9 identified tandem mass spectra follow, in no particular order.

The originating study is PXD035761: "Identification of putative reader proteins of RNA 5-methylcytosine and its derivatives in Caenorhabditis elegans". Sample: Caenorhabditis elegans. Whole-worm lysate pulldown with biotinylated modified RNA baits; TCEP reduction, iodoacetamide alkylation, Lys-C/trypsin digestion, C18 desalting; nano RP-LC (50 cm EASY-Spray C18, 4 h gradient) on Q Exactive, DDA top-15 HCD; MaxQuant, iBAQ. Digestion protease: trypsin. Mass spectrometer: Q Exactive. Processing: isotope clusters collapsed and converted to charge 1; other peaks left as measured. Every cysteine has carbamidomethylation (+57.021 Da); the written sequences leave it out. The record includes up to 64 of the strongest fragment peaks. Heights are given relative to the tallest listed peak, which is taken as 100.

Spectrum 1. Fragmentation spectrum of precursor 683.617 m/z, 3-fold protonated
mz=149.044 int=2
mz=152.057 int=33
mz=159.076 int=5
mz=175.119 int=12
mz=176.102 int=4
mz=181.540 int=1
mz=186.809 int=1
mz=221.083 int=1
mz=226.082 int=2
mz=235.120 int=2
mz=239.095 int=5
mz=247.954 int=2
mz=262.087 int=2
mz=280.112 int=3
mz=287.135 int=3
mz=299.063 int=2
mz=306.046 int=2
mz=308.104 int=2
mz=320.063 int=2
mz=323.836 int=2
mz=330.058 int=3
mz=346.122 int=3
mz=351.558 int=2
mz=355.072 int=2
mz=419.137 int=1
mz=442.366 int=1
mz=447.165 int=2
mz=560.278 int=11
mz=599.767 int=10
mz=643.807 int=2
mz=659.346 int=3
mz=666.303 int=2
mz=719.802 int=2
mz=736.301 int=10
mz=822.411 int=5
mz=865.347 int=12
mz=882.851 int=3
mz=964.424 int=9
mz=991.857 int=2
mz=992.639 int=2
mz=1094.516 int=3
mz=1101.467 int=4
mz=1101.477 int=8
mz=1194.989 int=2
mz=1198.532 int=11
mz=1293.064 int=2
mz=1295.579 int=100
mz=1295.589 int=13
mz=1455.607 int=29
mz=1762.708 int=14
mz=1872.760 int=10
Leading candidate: TGQCFCPPHVEGQTCDR (confidence 99%)
Intensity explained: 67%; Backbone bonds with an ion: 11 of 16; Source protein: Laminin-like protein epi-1 (epi-1, Q21313); Residues: 1473-1489
Ions assigned:
mz=149.044 int=2 = ?
mz=152.057 int=33 = ?
mz=159.076 int=5 = b2
mz=175.119 int=12 = y1
mz=176.102 int=4 = ?
mz=181.540 int=1 = ?
mz=186.809 int=1 = ?
mz=221.083 int=1 = ?
mz=226.082 int=2 = ?
mz=235.120 int=2 = int. PH
mz=239.095 int=5 = ?
mz=247.954 int=2 = ?
mz=262.087 int=2 = int. TC
mz=280.112 int=3 = int. CF-CO
mz=287.135 int=3 = b3
mz=299.063 int=2 = ?
mz=306.046 int=2 = ?
mz=308.104 int=2 = int. CF
mz=320.063 int=2 = ?
mz=323.836 int=2 = ?
mz=330.058 int=3 = ?
mz=346.122 int=3 = ?
mz=351.558 int=2 = ?
mz=355.072 int=2 = ?
mz=419.137 int=1 = ?
mz=442.366 int=1 = ?
mz=447.165 int=2 = b4
mz=560.278 int=11 = ?
mz=599.767 int=10 = y10^2+
mz=643.807 int=2 = ?
mz=659.346 int=3 = ?
mz=666.303 int=2 = ?
mz=719.802 int=2 = y12-NH3^2+
mz=736.301 int=10 = y6
mz=822.411 int=5 = ?
mz=865.347 int=12 = y7
mz=882.851 int=3 = ?
mz=964.424 int=9 = y8
mz=991.857 int=2 = ?
mz=992.639 int=2 = ?
mz=1094.516 int=3 = ?
mz=1101.467 int=4 = ?
mz=1101.477 int=8 = y9
mz=1194.989 int=2 = ?
mz=1198.532 int=11 = y10
mz=1293.064 int=2 = ?
mz=1295.579 int=100 = y11
mz=1295.589 int=13 = ?
mz=1455.607 int=29 = y12
mz=1762.708 int=14 = y14
mz=1872.760 int=10 = y15-H2O

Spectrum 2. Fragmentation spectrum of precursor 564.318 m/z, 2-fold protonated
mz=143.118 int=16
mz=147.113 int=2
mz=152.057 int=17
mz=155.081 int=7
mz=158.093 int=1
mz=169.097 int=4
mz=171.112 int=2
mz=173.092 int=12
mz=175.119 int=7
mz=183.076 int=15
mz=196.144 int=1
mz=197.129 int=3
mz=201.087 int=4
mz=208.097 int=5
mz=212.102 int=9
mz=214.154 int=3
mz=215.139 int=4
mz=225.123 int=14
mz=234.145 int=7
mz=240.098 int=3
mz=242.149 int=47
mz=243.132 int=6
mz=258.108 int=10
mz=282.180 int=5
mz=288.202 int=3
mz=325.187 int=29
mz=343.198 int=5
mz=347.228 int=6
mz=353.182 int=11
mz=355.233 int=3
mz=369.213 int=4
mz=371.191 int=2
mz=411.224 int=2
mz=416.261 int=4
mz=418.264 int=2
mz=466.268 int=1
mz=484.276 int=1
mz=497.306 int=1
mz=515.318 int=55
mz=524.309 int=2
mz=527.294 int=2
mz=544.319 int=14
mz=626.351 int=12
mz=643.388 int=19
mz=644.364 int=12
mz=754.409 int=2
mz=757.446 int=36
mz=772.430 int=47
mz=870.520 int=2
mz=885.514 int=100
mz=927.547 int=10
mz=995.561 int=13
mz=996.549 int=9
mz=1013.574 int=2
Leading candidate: EAGILEPALSK (confidence 99%)
Intensity explained: 44%; Backbone bonds with an ion: 9 of 10; Source protein: T-complex protein 1 subunit alpha (cct-1, P41988); Residues: 503-513
Ions assigned:
mz=143.118 int=16 = ?
mz=147.113 int=2 = y1
mz=152.057 int=17 = ?
mz=155.081 int=7 = ?
mz=158.093 int=1 = ?
mz=169.097 int=4 = ?
mz=171.112 int=2 = ?
mz=173.092 int=12 = a2
mz=175.119 int=7 = ?
mz=183.076 int=15 = b2-H2O
mz=196.144 int=1 = ?
mz=197.129 int=3 = ?
mz=201.087 int=4 = b2
mz=208.097 int=5 = ?
mz=212.102 int=9 = ?
mz=214.154 int=3 = ?
mz=215.139 int=4 = ?
mz=225.123 int=14 = ?
mz=234.145 int=7 = y2
mz=240.098 int=3 = b3-H2O
mz=242.149 int=47 = int. AGI
mz=243.132 int=6 = ?
mz=258.108 int=10 = b3
mz=282.180 int=5 = int. PAL
mz=288.202 int=3 = ?
mz=325.187 int=29 = ?
mz=343.198 int=5 = a4
mz=347.228 int=6 = y3
mz=353.182 int=11 = b4-H2O
mz=355.233 int=3 = int. AGIL
mz=369.213 int=4 = int. PALS
mz=371.191 int=2 = b4
mz=411.224 int=2 = int. LEPA
mz=416.261 int=4 = ?
mz=418.264 int=2 = y4
mz=466.268 int=1 = b5-H2O
mz=484.276 int=1 = b5
mz=497.306 int=1 = y5-H2O
mz=515.318 int=55 = y5
mz=524.309 int=2 = ?
mz=527.294 int=2 = ?
mz=544.319 int=14 = ?
mz=626.351 int=12 = y6-H2O
mz=643.388 int=19 = ?
mz=644.364 int=12 = y6
mz=754.409 int=2 = ?
mz=757.446 int=36 = y7
mz=772.430 int=47 = ?
mz=870.520 int=2 = y8
mz=885.514 int=100 = ?
mz=927.547 int=10 = y9
mz=995.561 int=13 = ?
mz=996.549 int=9 = ?
mz=1013.574 int=2 = ?

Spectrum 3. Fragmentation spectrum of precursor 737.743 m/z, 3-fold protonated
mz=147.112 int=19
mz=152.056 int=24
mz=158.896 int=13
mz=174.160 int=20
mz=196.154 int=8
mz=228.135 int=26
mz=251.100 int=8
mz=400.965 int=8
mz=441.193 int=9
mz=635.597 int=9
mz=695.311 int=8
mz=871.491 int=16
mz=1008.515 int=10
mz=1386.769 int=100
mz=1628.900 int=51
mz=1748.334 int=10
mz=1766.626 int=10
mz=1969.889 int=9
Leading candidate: AGVQNILEPQINFREELLK (confidence 90%)
Intensity explained: 59%; Backbone bonds with an ion: 5 of 18; Source protein: SRF-dependent transcription regulation-associated protein (C03H5.3, O16657); Residues: 245-263
Ions assigned:
mz=147.112 int=19 = y1
mz=152.056 int=24 = ?
mz=158.896 int=13 = ?
mz=174.160 int=20 = ?
mz=196.154 int=8 = ?
mz=228.135 int=26 = b3
mz=251.100 int=8 = ?
mz=400.965 int=8 = ?
mz=441.193 int=9 = ?
mz=635.597 int=9 = ?
mz=695.311 int=8 = ?
mz=871.491 int=16 = y14^2+
mz=1008.515 int=10 = ?
mz=1386.769 int=100 = y11
mz=1628.900 int=51 = y13
mz=1748.334 int=10 = ?
mz=1766.626 int=10 = ?
mz=1969.889 int=9 = ?

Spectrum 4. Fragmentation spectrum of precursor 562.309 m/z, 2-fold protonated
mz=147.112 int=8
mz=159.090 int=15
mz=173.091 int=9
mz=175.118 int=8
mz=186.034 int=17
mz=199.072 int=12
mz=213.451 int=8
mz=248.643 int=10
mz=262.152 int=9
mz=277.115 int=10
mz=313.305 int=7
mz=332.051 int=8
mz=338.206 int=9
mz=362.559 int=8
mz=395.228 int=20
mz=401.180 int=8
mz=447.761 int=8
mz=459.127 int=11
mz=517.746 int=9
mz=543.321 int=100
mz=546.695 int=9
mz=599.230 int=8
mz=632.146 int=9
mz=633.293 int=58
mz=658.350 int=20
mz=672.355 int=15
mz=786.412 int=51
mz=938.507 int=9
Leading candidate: [-17.0265]-QILGADPAISR (confidence 99%)
Intensity explained: 46%; Backbone bonds with an ion: 6 of 10
Ions assigned:
mz=147.112 int=8 = ?
mz=159.090 int=15 = ?
mz=173.091 int=9 = ?
mz=175.118 int=8 = y1
mz=186.034 int=17 = ?
mz=199.072 int=12 = ?
mz=213.451 int=8 = ?
mz=248.643 int=10 = ?
mz=262.152 int=9 = y2
mz=277.115 int=10 = ?
mz=313.305 int=7 = ?
mz=332.051 int=8 = ?
mz=338.206 int=9 = b3
mz=362.559 int=8 = ?
mz=395.228 int=20 = b4
mz=401.180 int=8 = ?
mz=447.761 int=8 = ?
mz=459.127 int=11 = ?
mz=517.746 int=9 = ?
mz=543.321 int=100 = y5
mz=546.695 int=9 = ?
mz=599.230 int=8 = ?
mz=632.146 int=9 = ?
mz=633.293 int=58 = ?
mz=658.350 int=20 = y6
mz=672.355 int=15 = ?
mz=786.412 int=51 = y8
mz=938.507 int=9 = ?

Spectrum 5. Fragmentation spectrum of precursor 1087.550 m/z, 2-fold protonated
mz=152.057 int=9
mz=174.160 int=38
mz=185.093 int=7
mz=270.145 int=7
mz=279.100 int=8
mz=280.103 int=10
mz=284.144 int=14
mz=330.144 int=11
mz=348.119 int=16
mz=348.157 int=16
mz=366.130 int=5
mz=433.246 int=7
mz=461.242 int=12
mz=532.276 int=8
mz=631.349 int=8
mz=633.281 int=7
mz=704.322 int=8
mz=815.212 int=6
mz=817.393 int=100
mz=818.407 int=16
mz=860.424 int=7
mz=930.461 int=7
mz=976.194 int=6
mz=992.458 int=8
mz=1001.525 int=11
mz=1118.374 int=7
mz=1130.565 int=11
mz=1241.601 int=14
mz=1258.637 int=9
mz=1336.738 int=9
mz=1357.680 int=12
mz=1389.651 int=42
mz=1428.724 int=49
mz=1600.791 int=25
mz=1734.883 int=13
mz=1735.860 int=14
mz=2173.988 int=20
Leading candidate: GDIPSYIAVQEALPDDTIEK (confidence 90%)
Intensity explained: 40%; Backbone bonds with an ion: 8 of 19; Source protein: Actin-related protein 4 (swsn-6, Q9N4N4); Residues: 35-54
Ions assigned:
mz=152.057 int=9 = ?
mz=174.160 int=38 = ?
mz=185.093 int=7 = ?
mz=270.145 int=7 = ?
mz=279.100 int=8 = ?
mz=280.103 int=10 = ?
mz=284.144 int=14 = ?
mz=330.144 int=11 = ?
mz=348.119 int=16 = ?
mz=348.157 int=16 = ?
mz=366.130 int=5 = ?
mz=433.246 int=7 = ?
mz=461.242 int=12 = ?
mz=532.276 int=8 = int. PSYIA
mz=631.349 int=8 = ?
mz=633.281 int=7 = b6
mz=704.322 int=8 = ?
mz=815.212 int=6 = ?
mz=817.393 int=100 = b8
mz=818.407 int=16 = ?
mz=860.424 int=7 = ?
mz=930.461 int=7 = y8
mz=976.194 int=6 = ?
mz=992.458 int=8 = ?
mz=1001.525 int=11 = y9
mz=1118.374 int=7 = ?
mz=1130.565 int=11 = y10
mz=1241.601 int=14 = y11-NH3
mz=1258.637 int=9 = y11
mz=1336.738 int=9 = ?
mz=1357.680 int=12 = b13
mz=1389.651 int=42 = ?
mz=1428.724 int=49 = y13
mz=1600.791 int=25 = ?
mz=1734.883 int=13 = ?
mz=1735.860 int=14 = ?
mz=2173.988 int=20 = ?

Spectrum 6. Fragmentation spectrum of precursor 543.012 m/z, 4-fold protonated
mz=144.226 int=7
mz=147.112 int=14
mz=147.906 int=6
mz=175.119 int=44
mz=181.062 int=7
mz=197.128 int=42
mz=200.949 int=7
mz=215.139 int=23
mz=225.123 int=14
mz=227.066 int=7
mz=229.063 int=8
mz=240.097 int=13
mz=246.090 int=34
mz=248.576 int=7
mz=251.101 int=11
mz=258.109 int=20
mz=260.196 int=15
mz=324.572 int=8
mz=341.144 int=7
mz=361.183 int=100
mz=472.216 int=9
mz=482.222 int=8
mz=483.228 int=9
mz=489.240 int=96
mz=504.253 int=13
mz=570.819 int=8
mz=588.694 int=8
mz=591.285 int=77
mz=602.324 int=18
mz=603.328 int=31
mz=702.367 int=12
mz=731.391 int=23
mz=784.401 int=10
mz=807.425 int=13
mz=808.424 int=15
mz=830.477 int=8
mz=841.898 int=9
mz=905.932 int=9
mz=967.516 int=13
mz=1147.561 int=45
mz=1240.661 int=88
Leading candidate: MNIEDYYTTAHGVREEIK (confidence 90%)
Intensity explained: 20%; Backbone bonds with an ion: 7 of 17; Source protein: Prion-like-(Q/N-rich)-domain-bearing protein (pqn-15, P91094); Residues: 1169-1186
Ions assigned:
mz=144.226 int=7 = ?
mz=147.112 int=14 = y1
mz=147.906 int=6 = ?
mz=175.119 int=44 = ?
mz=181.062 int=7 = ?
mz=197.128 int=42 = ?
mz=200.949 int=7 = ?
mz=215.139 int=23 = ?
mz=225.123 int=14 = ?
mz=227.066 int=7 = ?
mz=229.063 int=8 = b2-NH3
mz=240.097 int=13 = ?
mz=246.090 int=34 = b2
mz=248.576 int=7 = ?
mz=251.101 int=11 = ?
mz=258.109 int=20 = ?
mz=260.196 int=15 = y2
mz=324.572 int=8 = ?
mz=341.144 int=7 = ?
mz=361.183 int=100 = ?
mz=472.216 int=9 = ?
mz=482.222 int=8 = ?
mz=483.228 int=9 = ?
mz=489.240 int=96 = ?
mz=504.253 int=13 = ?
mz=570.819 int=8 = ?
mz=588.694 int=8 = ?
mz=591.285 int=77 = ?
mz=602.324 int=18 = ?
mz=603.328 int=31 = ?
mz=702.367 int=12 = y12^2+
mz=731.391 int=23 = ?
mz=784.401 int=10 = ?
mz=807.425 int=13 = ?
mz=808.424 int=15 = ?
mz=830.477 int=8 = y7
mz=841.898 int=9 = ?
mz=905.932 int=9 = y15^2+
mz=967.516 int=13 = ?
mz=1147.561 int=45 = ?
mz=1240.661 int=88 = y11

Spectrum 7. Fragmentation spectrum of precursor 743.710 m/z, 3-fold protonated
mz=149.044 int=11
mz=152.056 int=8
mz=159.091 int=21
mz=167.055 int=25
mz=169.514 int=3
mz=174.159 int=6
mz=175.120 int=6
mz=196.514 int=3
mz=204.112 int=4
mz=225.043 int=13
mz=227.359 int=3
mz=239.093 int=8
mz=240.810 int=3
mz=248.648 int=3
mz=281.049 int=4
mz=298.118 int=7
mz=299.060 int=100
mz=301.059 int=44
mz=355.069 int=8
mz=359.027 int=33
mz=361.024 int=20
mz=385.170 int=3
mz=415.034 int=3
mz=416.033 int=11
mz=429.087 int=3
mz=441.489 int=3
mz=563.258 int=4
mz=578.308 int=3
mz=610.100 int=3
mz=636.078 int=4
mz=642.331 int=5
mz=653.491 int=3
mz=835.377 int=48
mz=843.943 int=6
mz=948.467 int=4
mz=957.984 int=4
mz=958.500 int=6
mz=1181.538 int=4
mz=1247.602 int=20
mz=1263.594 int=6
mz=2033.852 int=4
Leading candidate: WQPMPTLKPTDDQLAAFNR (confidence 90%)
Intensity explained: 14%; Backbone bonds with an ion: 5 of 18; Source protein: Phosphatidylinositol-3-phosphatase SAC1 (sacm-1l, Q93641); Residues: 288-306
Ions assigned:
mz=149.044 int=11 = ?
mz=152.056 int=8 = ?
mz=159.091 int=21 = Imm-W
mz=167.055 int=25 = ?
mz=169.514 int=3 = ?
mz=174.159 int=6 = ?
mz=175.120 int=6 = y1
mz=196.514 int=3 = ?
mz=204.112 int=4 = ?
mz=225.043 int=13 = ?
mz=227.359 int=3 = ?
mz=239.093 int=8 = ?
mz=240.810 int=3 = ?
mz=248.648 int=3 = ?
mz=281.049 int=4 = ?
mz=298.118 int=7 = b2-NH3
mz=299.060 int=100 = ?
mz=301.059 int=44 = ?
mz=355.069 int=8 = ?
mz=359.027 int=33 = ?
mz=361.024 int=20 = ?
mz=385.170 int=3 = ?
mz=415.034 int=3 = ?
mz=416.033 int=11 = ?
mz=429.087 int=3 = ?
mz=441.489 int=3 = ?
mz=563.258 int=4 = ?
mz=578.308 int=3 = y5
mz=610.100 int=3 = ?
mz=636.078 int=4 = ?
mz=642.331 int=5 = ?
mz=653.491 int=3 = ?
mz=835.377 int=48 = ?
mz=843.943 int=6 = y15^2+
mz=948.467 int=4 = ?
mz=957.984 int=4 = y17^2+
mz=958.500 int=6 = ?
mz=1181.538 int=4 = ?
mz=1247.602 int=20 = y11
mz=1263.594 int=6 = ?
mz=2033.852 int=4 = ?

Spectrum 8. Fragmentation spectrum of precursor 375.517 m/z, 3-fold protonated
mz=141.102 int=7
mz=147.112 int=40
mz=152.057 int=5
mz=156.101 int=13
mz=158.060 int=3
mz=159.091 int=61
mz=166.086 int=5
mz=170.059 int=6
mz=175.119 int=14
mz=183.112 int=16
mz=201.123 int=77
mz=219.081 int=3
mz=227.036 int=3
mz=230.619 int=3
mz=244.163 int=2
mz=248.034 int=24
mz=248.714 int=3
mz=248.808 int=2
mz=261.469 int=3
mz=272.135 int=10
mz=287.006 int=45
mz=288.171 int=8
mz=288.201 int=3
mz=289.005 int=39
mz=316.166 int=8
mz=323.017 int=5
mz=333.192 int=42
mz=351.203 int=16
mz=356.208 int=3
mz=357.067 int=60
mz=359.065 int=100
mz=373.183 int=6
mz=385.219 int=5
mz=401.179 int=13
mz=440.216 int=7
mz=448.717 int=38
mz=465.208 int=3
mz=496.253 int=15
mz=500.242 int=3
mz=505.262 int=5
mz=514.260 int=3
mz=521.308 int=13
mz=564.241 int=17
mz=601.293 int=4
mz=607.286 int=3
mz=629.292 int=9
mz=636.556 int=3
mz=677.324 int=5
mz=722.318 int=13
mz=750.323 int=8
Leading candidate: DIRDEYWK (confidence 99%)
Intensity explained: 44%; Backbone bonds with an ion: 7 of 7; Source protein: Ribosomal RNA processing protein 1 homolog (rrp-1, Q18674); Residues: 138-145
Ions assigned:
mz=141.102 int=7 = ?
mz=147.112 int=40 = y1
mz=152.057 int=5 = ?
mz=156.101 int=13 = ?
mz=158.060 int=3 = ?
mz=159.091 int=61 = Imm-W
mz=166.086 int=5 = ?
mz=170.059 int=6 = ?
mz=175.119 int=14 = ?
mz=183.112 int=16 = ?
mz=201.123 int=77 = a2
mz=219.081 int=3 = ?
mz=227.036 int=3 = ?
mz=230.619 int=3 = ?
mz=244.163 int=2 = ?
mz=248.034 int=24 = ?
mz=248.714 int=3 = ?
mz=248.808 int=2 = ?
mz=261.469 int=3 = ?
mz=272.135 int=10 = ?
mz=287.006 int=45 = ?
mz=288.171 int=8 = ?
mz=288.201 int=3 = ?
mz=289.005 int=39 = ?
mz=316.166 int=8 = y2-NH3
mz=323.017 int=5 = ?
mz=333.192 int=42 = y2
mz=351.203 int=16 = ?
mz=356.208 int=3 = ?
mz=357.067 int=60 = ?
mz=359.065 int=100 = ?
mz=373.183 int=6 = ?
mz=385.219 int=5 = b3
mz=401.179 int=13 = int. RDE
mz=440.216 int=7 = ?
mz=448.717 int=38 = y6^2+
mz=465.208 int=3 = ?
mz=496.253 int=15 = y3
mz=500.242 int=3 = b4
mz=505.262 int=5 = y7^2+
mz=514.260 int=3 = int. IRDE
mz=521.308 int=13 = ?
mz=564.241 int=17 = int. RDEY
mz=601.293 int=4 = a5
mz=607.286 int=3 = y4-H2O
mz=629.292 int=9 = b5
mz=636.556 int=3 = ?
mz=677.324 int=5 = ?
mz=722.318 int=13 = y5-H2O
mz=750.323 int=8 = ?

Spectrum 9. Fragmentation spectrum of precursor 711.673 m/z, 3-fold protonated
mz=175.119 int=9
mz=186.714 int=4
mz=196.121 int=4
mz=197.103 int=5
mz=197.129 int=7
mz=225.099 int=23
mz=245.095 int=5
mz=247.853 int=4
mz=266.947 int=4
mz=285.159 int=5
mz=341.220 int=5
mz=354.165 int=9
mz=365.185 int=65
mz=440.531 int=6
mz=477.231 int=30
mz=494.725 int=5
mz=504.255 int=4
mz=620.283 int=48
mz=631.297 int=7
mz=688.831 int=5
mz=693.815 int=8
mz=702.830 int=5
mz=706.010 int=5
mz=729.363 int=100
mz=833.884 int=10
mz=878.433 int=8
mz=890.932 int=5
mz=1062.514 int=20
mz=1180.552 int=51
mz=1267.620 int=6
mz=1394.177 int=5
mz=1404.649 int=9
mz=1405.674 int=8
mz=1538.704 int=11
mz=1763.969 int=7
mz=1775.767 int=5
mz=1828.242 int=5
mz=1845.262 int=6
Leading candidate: [-17.0265]-QLEIQEQRGDSHPQNQSR (confidence 90%)
Intensity explained: 64%; Backbone bonds with an ion: 7 of 17; Source protein: Transcriptional repressor NF-X1 homolog (nfx-1, Q18034); Residues: 144-161
Ions assigned:
mz=175.119 int=9 = y1
mz=186.714 int=4 = ?
mz=196.121 int=4 = ?
mz=197.103 int=5 = int. SH-CO
mz=197.129 int=7 = a2
mz=225.099 int=23 = int. SH
mz=245.095 int=5 = ?
mz=247.853 int=4 = ?
mz=266.947 int=4 = ?
mz=285.159 int=5 = ?
mz=341.220 int=5 = ?
mz=354.165 int=9 = b3
mz=365.185 int=65 = y6^2+
mz=440.531 int=6 = ?
mz=477.231 int=30 = y8^2+
mz=494.725 int=5 = ?
mz=504.255 int=4 = y4
mz=620.283 int=48 = ?
mz=631.297 int=7 = ?
mz=688.831 int=5 = ?
mz=693.815 int=8 = ?
mz=702.830 int=5 = b12^2+
mz=706.010 int=5 = ?
mz=729.363 int=100 = y6
mz=833.884 int=10 = y14^2+
mz=878.433 int=8 = ?
mz=890.932 int=5 = ?
mz=1062.514 int=20 = ?
mz=1180.552 int=51 = b10
mz=1267.620 int=6 = ?
mz=1394.177 int=5 = ?
mz=1404.649 int=9 = b12
mz=1405.674 int=8 = ?
mz=1538.704 int=11 = y13
mz=1763.969 int=7 = ?
mz=1775.767 int=5 = ?
mz=1828.242 int=5 = ?
mz=1845.262 int=6 = ?